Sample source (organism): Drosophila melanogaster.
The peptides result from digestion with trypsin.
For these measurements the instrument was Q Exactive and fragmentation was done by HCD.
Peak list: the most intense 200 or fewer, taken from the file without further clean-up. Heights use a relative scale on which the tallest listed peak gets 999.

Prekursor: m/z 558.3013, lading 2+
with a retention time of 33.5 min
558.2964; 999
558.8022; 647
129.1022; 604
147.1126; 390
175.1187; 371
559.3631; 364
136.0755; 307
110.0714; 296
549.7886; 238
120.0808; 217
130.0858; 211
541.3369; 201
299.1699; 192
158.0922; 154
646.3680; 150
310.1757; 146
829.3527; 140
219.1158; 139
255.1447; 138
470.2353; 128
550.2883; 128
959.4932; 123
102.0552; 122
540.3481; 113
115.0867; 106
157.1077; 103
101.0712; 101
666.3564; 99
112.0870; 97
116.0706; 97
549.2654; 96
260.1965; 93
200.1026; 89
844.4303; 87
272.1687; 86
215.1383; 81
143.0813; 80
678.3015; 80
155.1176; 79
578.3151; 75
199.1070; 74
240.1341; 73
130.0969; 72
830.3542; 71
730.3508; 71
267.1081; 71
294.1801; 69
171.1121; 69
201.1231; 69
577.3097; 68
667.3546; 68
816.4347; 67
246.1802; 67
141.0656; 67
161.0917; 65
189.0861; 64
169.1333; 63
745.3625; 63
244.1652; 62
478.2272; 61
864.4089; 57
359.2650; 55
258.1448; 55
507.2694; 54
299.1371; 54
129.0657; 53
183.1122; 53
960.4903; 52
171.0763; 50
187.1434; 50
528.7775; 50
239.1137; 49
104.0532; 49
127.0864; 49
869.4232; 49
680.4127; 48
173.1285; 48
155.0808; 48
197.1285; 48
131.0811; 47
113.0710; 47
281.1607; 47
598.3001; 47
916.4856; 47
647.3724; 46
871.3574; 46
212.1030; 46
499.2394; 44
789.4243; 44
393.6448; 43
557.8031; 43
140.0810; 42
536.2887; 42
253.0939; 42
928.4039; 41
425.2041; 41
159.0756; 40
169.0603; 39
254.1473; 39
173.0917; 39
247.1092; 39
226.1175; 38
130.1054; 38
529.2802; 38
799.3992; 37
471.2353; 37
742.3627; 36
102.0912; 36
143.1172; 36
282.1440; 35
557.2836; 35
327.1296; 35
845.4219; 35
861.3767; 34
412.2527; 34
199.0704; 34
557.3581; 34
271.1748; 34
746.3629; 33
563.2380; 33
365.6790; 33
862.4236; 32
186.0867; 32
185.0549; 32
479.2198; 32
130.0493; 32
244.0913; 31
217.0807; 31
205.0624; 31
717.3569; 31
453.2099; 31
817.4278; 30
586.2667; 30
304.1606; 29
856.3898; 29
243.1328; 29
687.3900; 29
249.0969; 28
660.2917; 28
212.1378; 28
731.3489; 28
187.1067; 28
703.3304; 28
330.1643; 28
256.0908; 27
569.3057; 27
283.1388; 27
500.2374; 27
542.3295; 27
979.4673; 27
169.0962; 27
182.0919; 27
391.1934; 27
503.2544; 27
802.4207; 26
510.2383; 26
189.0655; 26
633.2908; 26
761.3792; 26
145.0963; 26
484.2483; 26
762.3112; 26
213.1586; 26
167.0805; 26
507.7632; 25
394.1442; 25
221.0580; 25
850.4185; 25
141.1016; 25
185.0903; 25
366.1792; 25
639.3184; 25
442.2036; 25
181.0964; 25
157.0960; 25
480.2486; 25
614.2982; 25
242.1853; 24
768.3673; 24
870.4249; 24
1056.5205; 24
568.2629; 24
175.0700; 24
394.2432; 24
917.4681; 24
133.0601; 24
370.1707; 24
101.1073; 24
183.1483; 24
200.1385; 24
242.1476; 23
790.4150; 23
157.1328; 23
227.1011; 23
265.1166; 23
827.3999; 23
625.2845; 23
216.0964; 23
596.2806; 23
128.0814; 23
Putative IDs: {"RPTN[Deamidated]QFVPR": "high, 98%"}
Modified residues: deamidation on N4 | Mass error: -0.3 ppm | Share of listed intensity explained: 18% | Bonds covered: 5 of 8 | Residues whose order the peaks leave open: P2-N4, Q5-F6
What each peak is:
y1 175.1187
p-NH3^2 549.7886
Imm-F 120.0808
y1-NH3 158.0922
y5 646.3680
y2-NH3 255.1447
b4 470.2353
p-NH3^2 isotope 550.2883
y8 959.4932
y1-H2O 157.1077
Imm-Q 101.0712
Imm-R-NH3 112.0870
b7 844.4303
y2 272.1687
a7 816.4347
b6 745.3625
y8 isotope 960.4903
y5 isotope 647.3724
b4 isotope 471.2353
y7-NH3 845.4219
b6 isotope 746.3629
b4-NH3 453.2099
y8^2 480.2486
b7-NH3 827.3999